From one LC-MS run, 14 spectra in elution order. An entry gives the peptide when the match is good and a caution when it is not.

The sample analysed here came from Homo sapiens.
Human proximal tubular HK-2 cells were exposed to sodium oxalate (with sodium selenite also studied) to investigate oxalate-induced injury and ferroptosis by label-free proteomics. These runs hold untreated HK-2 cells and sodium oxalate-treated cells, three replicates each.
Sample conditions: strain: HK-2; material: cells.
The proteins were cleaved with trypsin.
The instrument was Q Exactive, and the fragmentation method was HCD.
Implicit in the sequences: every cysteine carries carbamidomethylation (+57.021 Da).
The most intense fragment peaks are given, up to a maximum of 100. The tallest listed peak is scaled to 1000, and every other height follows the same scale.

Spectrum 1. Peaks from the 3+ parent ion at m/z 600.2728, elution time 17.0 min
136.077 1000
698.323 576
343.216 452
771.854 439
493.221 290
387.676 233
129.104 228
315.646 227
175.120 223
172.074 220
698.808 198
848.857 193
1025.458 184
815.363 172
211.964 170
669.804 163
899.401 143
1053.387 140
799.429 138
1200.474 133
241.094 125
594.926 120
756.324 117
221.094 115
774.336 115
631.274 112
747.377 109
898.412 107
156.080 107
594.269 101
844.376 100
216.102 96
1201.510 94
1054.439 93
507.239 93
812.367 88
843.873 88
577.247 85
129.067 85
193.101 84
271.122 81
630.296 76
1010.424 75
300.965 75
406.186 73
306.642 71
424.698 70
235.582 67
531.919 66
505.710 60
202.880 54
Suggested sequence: MRPQSFYDGSHSCAR
Estimated probability: 0.99
PTMs: only the fixed ones
Explained intensity: 35%
Peak labels:
mz,ion
175.120,y1
406.186,y3
493.221,y4
315.646,y5++
774.336,y7
387.676,y7++
756.324,y13++
193.101,b3++
747.377,b6
1025.458,b8
306.642,y5-H2O++
271.122,b2-NH3
594.269,precursor-H2O+++
136.077,imm. Y

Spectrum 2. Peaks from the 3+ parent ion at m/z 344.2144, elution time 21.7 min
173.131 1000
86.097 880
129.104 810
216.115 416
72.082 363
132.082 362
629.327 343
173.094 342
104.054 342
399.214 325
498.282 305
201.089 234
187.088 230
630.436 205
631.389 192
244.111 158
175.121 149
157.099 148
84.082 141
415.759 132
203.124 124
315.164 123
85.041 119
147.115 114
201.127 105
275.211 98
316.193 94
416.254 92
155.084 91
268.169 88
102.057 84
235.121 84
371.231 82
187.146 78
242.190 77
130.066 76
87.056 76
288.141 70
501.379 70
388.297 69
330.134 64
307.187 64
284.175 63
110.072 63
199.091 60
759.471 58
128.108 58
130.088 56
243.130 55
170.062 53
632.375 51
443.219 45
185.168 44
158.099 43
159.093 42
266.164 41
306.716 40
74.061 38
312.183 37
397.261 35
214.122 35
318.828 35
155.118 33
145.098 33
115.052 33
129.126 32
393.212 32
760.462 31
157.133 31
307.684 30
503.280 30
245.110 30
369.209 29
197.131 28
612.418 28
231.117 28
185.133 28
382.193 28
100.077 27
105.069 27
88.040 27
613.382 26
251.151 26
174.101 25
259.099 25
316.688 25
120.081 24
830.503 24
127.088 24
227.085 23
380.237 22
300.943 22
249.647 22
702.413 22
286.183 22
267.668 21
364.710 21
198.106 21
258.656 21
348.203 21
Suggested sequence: TVAEEKIIK
Estimated probability: 0.40
Competing matches: something else - 0.60
Peak labels:
mz,ion
147.115,y1
74.061,y1++
187.146,y3++
501.379,y4
759.471,y6
380.237,y6++
830.503,y7
415.759,y7++
201.127,b2
129.104,y1-H2O
130.088,y1-NH3
242.190,y2-H2O
612.418,y5-H2O
306.716,y5-H2O++
371.231,y6-H2O++
173.131,a2
330.134,int(AEE)
72.082,imm. V
84.082,imm. K-NH3
86.097,imm. L/I
102.057,imm. E

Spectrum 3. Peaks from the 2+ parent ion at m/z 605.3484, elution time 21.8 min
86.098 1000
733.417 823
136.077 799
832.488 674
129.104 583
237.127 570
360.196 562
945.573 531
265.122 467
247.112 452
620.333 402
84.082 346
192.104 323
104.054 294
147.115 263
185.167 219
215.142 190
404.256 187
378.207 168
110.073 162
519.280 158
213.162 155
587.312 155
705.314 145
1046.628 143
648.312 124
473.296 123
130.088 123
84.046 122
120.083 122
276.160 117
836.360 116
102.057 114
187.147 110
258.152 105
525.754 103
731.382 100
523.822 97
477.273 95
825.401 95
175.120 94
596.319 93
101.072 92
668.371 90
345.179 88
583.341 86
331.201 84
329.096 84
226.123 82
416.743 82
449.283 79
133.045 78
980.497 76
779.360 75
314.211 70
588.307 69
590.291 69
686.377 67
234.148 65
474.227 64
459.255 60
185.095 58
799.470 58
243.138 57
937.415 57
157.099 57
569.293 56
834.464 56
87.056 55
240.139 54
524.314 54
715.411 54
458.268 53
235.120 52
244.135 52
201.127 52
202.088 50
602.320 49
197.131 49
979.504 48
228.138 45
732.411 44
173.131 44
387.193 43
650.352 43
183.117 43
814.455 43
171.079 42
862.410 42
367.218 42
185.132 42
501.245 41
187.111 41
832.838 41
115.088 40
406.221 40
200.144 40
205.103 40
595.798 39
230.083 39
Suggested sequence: YTLVITDKEK
Estimated probability: 0.99
PTMs: none
Explained intensity: 70%
Peak labels:
mz,ion
147.115,y1
276.160,y2
404.256,y3
519.280,y4
620.333,y5
733.417,y6
367.218,y6++
832.488,y7
416.743,y7++
945.573,y8
473.296,y8++
1046.628,y9
523.822,y9++
265.122,b2
378.207,b3
477.273,b4
129.104,y1-H2O
130.088,y1-NH3
258.152,y2-H2O
602.320,y5-H2O
715.411,y6-H2O
247.112,b2-H2O
360.196,b3-H2O
459.255,b8-NH3++
237.127,a2
449.283,a4
185.167,int(LV-CO)
187.147,int(TL-CO)
197.131,int(TL-H2O)
213.162,int(LV)
215.142,int(TL)
314.211,int(TLV)
345.179,int(TDK)
458.268,int(ITDK)
474.227,int(TDKE)
84.046,imm. E-H2O
84.082,imm. K-NH3
86.098,imm. L/I
102.057,imm. E
136.077,imm. Y

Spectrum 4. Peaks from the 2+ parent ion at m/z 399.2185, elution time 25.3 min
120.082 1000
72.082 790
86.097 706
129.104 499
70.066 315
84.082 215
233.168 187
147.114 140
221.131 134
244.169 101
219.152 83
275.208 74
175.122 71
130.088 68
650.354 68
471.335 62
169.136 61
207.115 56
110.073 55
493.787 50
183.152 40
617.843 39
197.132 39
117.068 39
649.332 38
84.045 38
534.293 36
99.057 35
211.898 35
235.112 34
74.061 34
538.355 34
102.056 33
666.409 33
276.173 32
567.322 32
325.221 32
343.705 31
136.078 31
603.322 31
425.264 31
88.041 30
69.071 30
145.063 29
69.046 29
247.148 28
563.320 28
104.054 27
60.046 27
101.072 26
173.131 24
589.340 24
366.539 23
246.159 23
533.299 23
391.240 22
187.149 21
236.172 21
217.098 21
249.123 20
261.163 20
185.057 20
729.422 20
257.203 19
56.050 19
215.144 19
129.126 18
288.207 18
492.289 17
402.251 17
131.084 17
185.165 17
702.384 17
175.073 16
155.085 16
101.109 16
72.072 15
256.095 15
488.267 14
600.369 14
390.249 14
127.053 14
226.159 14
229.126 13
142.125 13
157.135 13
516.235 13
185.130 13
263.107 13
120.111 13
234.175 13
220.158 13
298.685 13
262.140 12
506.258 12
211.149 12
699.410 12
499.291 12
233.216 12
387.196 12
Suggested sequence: FSATFPK
Estimated probability: 0.90
PTMs: none
Explained intensity: 41%
Peak labels:
mz,ion
147.114,y1
244.169,y2
391.240,y3
492.289,y4
563.320,y5
650.354,y6
235.112,b2
129.104,y1-H2O
130.088,y1-NH3
226.159,y2-H2O
217.098,b2-H2O
207.115,a2
60.046,imm. S
70.066,imm. P
74.061,imm. T
84.082,imm. K-NH3
101.109,imm. K
120.082,imm. F

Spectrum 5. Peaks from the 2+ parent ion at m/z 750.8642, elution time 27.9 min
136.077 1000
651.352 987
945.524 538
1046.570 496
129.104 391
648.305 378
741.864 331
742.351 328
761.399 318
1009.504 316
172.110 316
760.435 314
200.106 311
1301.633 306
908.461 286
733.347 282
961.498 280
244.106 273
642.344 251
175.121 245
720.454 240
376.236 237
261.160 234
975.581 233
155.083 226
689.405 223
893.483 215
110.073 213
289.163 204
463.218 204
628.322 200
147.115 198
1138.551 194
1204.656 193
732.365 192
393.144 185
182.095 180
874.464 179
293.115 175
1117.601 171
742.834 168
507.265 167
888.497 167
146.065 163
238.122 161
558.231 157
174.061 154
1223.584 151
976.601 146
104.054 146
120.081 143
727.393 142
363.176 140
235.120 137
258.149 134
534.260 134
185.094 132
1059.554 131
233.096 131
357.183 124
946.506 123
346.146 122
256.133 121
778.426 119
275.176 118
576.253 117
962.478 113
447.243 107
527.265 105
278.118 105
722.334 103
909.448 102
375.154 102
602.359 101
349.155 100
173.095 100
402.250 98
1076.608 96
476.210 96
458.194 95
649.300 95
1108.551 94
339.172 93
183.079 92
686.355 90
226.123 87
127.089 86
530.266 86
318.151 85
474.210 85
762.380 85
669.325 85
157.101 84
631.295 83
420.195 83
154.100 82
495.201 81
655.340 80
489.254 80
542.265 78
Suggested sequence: YNDFSFVTHTNR
Estimated probability: 0.90
PTMs: none
Explained intensity: 21%
Peak labels:
mz,ion
175.121,y1
289.163,y2
527.265,y4
628.322,y5
727.393,y6
874.464,y7
961.498,y8
1108.551,y9
1223.584,y10
669.325,y11++
278.118,b2
393.144,b3
741.864,precursor-H2O++
742.351,precursor-NH3++
110.073,imm. H
120.081,imm. F
136.077,imm. Y

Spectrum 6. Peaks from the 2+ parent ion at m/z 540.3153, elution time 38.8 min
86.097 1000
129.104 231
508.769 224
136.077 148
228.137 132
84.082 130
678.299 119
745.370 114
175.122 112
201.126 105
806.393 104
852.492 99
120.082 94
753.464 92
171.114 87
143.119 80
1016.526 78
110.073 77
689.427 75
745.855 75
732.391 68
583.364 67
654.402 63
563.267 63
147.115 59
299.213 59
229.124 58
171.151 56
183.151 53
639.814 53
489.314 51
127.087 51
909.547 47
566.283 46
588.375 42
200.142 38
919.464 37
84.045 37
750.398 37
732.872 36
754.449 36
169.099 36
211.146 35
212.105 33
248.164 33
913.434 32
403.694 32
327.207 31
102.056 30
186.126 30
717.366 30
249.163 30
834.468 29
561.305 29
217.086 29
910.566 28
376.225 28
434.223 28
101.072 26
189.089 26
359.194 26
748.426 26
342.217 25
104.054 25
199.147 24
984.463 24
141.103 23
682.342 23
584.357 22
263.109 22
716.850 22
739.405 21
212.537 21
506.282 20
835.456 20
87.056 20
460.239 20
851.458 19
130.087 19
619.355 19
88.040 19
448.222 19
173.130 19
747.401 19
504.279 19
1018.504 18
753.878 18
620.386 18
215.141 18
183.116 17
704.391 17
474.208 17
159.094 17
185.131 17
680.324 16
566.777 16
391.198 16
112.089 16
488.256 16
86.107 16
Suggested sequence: GGIYTVLQTK
Estimated probability: 0.75
Competing matches: something else - 0.25
Peak labels:
mz,ion
147.115,y1
248.164,y2
376.225,y3
489.314,y4
588.375,y5
689.427,y6
852.492,y7
228.137,b3
391.198,b4
704.391,b7
129.104,y1-H2O
130.087,y1-NH3
359.194,y3-NH3
834.468,y7-H2O
835.456,y7-NH3
87.056,a2
200.142,a3
84.045,imm. Q-NH3
84.082,imm. K-NH3
86.097,imm. L/I
101.072,imm. Q
136.077,imm. Y

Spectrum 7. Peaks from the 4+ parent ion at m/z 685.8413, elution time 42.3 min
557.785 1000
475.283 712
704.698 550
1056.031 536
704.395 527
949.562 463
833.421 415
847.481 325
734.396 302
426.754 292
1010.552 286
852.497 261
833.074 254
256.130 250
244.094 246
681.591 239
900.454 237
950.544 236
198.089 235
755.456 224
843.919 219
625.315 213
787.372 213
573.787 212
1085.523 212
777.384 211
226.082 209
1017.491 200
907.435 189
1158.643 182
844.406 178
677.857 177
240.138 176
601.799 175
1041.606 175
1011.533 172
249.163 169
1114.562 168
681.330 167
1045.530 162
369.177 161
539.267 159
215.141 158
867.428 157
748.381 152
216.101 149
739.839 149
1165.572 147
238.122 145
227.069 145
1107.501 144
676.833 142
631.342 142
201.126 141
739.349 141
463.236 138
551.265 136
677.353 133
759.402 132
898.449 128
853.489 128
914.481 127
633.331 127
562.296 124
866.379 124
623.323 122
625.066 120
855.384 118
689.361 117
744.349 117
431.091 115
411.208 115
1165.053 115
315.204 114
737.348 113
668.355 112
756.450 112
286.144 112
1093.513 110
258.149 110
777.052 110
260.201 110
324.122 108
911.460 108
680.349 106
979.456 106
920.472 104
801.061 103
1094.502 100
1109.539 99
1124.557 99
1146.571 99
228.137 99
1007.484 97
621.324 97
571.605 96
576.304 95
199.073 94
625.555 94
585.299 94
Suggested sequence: QDPASMPCTRPPSAPHYLTAVGMGAK
Estimated probability: 0.90
PTMs: only the fixed ones
Explained intensity: 24%
Peak labels:
mz,ion
463.236,y5
562.296,y6
633.331,y7
734.396,y8
847.481,y9
1010.552,y10
1007.484,y19++
1056.031,y20++
1165.053,y22++
777.052,y22+++
833.074,y24+++
244.094,b2
201.126,y2-NH3
258.149,y3-NH3
226.082,b2-H2O
227.069,b2-NH3
324.122,b3-NH3
739.839,b14-H2O++
216.101,a2
681.330,precursor-H2O++++
228.137,int(AVG)
256.130,int(PAS)
777.384,y22+++ isotope

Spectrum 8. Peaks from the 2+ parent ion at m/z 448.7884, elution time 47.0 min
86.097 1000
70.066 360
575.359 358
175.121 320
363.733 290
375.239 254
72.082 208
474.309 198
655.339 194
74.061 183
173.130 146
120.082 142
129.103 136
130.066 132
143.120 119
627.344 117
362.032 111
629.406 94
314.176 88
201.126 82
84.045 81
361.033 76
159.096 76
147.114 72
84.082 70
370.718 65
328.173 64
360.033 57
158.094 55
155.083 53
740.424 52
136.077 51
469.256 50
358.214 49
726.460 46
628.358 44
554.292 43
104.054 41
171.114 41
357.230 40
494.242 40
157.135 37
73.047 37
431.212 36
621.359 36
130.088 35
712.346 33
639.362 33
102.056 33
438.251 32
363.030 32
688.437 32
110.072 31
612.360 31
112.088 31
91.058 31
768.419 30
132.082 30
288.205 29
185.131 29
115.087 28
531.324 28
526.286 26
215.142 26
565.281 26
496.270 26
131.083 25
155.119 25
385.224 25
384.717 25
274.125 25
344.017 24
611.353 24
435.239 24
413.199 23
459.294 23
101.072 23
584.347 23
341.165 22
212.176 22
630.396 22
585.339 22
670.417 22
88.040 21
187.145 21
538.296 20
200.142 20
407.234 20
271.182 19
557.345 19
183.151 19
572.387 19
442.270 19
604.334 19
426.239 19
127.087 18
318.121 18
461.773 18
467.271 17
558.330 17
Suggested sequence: GLPGLAQLK
Estimated probability: 0.70
Competing matches: something else - 0.30
Peak labels:
mz,ion
147.114,y1
459.294,y4
572.387,y5
629.406,y6
726.460,y7
363.733,y7++
171.114,b2
129.103,y1-H2O
130.088,y1-NH3
442.270,y4-NH3
143.120,a2
70.066,imm. P
84.045,imm. Q-NH3
84.082,imm. K-NH3
86.097,imm. L/I
101.072,imm. Q

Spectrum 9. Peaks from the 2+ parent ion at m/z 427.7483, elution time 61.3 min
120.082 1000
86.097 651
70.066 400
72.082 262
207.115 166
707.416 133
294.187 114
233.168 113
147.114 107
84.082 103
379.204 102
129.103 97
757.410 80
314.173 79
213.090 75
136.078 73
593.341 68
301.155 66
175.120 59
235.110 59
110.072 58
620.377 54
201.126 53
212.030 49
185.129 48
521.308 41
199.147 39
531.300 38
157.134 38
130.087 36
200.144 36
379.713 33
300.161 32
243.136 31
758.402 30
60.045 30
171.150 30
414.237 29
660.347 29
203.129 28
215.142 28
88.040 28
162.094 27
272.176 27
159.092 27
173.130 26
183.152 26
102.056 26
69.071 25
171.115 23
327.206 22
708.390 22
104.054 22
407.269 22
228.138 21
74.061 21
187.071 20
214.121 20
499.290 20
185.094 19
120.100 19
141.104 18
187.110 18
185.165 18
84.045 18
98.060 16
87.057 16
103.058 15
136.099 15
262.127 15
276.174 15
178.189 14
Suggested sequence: FSVNIFK
Estimated probability: 0.90
PTMs: none
Explained intensity: 59%
Peak labels:
mz,ion
147.114,y1
294.187,y2
407.269,y3
521.308,y4
620.377,y5
707.416,y6
235.110,b2
129.103,y1-H2O
130.087,y1-NH3
276.174,y2-H2O
207.115,a2
187.110,int(SV)
214.121,int(VN)
228.138,int(NI)
301.155,int(SVN)
327.206,int(VNI)
414.237,int(SVNI)
60.045,imm. S
72.082,imm. V
84.082,imm. K-NH3
86.097,imm. L/I
87.057,imm. N
120.082,imm. F

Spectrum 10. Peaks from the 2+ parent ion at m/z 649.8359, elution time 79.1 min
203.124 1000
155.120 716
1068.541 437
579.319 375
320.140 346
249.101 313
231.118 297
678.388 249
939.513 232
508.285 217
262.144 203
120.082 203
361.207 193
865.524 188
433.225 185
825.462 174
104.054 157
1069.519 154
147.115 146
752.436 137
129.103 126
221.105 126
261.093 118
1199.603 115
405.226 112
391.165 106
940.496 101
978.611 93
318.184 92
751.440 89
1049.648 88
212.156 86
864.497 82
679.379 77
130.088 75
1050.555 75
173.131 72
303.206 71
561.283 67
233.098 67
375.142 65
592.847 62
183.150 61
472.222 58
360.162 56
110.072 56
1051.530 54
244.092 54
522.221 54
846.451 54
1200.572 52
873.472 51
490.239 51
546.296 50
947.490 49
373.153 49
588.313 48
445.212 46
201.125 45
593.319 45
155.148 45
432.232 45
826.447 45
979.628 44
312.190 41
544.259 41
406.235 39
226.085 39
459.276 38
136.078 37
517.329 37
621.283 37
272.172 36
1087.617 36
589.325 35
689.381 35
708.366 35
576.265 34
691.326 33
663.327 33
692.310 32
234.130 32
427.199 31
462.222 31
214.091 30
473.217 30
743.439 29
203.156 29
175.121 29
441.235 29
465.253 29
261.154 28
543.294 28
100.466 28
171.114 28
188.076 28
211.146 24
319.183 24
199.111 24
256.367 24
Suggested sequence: VMENFVAFVDK
Estimated probability: 0.99
PTMs: none
Explained intensity: 46%
Peak labels:
mz,ion
147.115,y1
262.144,y2
361.207,y3
508.285,y4
579.319,y5
678.388,y6
825.462,y7
939.513,y8
1068.541,y9
1199.603,y10
231.118,b2
360.162,b3
621.283,b5
129.103,y1-H2O
130.088,y1-NH3
1050.555,y9-H2O
1051.530,y9-NH3
203.124,a2
318.184,int(FVA)
373.153,int(ENF-H2O)
391.165,int(ENF)
465.253,int(FVAF)
104.054,imm. M
120.082,imm. F

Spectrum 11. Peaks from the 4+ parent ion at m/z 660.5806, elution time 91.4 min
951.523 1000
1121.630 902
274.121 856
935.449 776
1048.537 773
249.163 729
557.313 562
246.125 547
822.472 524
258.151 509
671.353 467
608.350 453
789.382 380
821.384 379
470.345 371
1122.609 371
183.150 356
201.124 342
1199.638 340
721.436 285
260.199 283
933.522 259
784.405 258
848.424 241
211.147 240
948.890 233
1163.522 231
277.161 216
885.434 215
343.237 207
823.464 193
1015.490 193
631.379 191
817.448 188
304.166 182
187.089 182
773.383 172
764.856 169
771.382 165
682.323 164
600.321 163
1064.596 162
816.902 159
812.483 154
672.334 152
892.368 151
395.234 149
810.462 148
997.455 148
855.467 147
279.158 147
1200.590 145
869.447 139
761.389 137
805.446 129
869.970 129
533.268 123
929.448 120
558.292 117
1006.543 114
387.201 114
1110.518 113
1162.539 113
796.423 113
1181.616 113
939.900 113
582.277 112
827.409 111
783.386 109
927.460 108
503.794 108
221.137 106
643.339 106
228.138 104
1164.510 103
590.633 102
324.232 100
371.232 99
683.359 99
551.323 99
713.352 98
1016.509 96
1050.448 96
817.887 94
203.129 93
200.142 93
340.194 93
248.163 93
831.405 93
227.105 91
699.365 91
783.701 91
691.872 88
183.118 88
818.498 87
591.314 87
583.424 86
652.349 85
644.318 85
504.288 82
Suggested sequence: not identified

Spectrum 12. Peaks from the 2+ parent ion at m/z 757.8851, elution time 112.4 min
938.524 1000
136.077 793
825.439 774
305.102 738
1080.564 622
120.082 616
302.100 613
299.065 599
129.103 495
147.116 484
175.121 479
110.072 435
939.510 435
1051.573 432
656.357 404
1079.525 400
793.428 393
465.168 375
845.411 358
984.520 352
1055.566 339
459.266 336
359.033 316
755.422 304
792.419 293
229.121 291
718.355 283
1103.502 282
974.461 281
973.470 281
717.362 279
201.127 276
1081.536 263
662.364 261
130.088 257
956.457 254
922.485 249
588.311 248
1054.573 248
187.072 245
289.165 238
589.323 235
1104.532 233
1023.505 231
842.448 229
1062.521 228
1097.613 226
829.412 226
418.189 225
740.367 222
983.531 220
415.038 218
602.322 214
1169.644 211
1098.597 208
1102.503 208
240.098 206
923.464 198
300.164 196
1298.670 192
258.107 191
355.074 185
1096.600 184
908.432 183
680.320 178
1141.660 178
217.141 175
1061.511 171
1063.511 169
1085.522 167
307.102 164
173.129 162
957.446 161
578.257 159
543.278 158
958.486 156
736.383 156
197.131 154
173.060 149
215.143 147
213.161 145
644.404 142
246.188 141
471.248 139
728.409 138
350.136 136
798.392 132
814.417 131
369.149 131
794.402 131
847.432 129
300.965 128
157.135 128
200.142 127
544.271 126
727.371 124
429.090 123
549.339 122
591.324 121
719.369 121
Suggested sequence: LDALEQQEEGINR
Estimated probability: 0.90
PTMs: none
Explained intensity: 14%
Peak labels:
mz,ion
175.121,y1
289.165,y2
459.266,y4
588.311,y5
717.362,y6
845.411,y7
973.470,y8
1102.503,y9
229.121,b2
798.392,b7
956.457,y8-NH3
201.127,a2
1103.502,y9 isotope

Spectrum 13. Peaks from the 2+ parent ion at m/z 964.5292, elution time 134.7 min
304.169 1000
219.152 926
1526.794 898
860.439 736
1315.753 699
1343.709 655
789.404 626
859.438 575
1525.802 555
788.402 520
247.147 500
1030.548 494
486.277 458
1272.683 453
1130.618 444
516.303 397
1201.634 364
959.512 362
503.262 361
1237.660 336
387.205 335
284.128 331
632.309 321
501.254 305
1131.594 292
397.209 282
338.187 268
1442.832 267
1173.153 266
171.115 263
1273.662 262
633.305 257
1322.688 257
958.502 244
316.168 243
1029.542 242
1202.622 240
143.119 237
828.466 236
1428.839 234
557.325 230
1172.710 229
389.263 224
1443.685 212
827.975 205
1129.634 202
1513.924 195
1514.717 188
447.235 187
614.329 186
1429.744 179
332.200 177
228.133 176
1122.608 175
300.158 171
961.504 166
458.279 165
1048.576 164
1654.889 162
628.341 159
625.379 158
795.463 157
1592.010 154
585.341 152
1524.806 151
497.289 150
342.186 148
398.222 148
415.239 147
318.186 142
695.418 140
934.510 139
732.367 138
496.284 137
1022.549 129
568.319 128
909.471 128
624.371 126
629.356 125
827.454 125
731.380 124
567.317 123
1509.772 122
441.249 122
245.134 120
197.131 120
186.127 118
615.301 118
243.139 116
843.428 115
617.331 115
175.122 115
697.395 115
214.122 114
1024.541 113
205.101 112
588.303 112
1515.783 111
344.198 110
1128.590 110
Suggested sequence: VPFAAVAAANCINIPLMR
Estimated probability: 0.90
PTMs: only the fixed ones
Explained intensity: 12%
Peak labels:
mz,ion
175.122,y1
516.303,y4
1201.634,y10
1272.683,y11
1343.709,y12
197.131,b2
344.198,b3
415.239,b4
486.277,b5
585.341,b6
458.279,a5

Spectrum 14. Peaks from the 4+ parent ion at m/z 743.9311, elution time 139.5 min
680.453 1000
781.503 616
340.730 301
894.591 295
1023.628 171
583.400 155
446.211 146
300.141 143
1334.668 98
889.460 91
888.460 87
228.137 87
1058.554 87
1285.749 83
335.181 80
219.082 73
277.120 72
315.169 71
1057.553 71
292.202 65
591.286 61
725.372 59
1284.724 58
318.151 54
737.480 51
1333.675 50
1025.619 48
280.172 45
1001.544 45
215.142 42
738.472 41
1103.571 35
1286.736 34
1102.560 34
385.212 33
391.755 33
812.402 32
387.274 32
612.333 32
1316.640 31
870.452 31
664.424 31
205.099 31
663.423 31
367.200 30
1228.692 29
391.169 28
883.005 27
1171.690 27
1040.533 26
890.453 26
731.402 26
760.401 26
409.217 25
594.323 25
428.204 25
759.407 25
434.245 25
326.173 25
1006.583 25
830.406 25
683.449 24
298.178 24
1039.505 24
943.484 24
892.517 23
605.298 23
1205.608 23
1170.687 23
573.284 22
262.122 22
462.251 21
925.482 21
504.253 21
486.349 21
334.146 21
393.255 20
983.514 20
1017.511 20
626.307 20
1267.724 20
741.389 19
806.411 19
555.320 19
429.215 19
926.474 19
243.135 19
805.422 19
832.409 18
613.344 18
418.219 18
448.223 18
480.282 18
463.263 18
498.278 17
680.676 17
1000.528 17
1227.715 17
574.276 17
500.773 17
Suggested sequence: VTLATLKM[Oxidation]SVQ[Deamidated]PTVSLGGFEITPPVVLR via the M+2 peak
Estimated probability: 0.85
Competing matches: something else - 0.15
PTMs: oxidation on M8 and deamidation on Q11
Explained intensity: 57%
Peak labels:
mz,ion
387.274,y3
486.349,y4
583.400,y5
292.202,y5++
680.453,y6
340.730,y6++
781.503,y7
894.591,y8
1023.628,y9
1170.687,y10
1227.715,y11
1284.724,y12
1286.736,b12
663.423,y6-NH3
1006.583,y9-NH3
1267.724,y12-NH3
883.005,y17-NH3++
205.099,int(GF)
215.142,int(TL)
228.137,int(LGG)
243.135,int(EI)
262.122,int(GGF)
277.120,int(FE)
298.178,int(PTV)
315.169,int(SLGG)
326.173,int(VQ[Deamidated]P)
334.146,int(M[Oxidation]SV)
385.212,int(PTVS)
393.255,int(PPVV)
555.320,int(PTVSLG)
664.424,y6-NH3 isotope
1171.690,y10 isotope